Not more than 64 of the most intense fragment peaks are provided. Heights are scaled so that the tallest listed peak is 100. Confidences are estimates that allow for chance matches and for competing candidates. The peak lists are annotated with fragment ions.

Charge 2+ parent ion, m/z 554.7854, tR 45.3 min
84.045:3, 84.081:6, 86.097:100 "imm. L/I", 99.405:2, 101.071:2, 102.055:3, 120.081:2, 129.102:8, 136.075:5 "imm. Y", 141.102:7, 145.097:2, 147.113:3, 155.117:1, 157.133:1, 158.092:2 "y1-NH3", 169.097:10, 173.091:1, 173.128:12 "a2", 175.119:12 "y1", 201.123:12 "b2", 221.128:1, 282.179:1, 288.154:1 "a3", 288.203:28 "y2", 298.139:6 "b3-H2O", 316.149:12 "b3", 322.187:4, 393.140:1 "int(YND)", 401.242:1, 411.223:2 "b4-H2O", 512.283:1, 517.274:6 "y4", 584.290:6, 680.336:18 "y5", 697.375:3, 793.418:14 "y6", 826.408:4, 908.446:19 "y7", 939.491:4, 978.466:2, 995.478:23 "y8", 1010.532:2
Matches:
- ISDLYNDLR 0.99
Formula: C48H77N13O17
Matched intensity: 77%
Bond coverage: 7 of 8
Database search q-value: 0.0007
Order taken from the database: N6-D7

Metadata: Sample origin: Xenopus laevis. Protease: trypsin. Measured on Q Exactive Plus.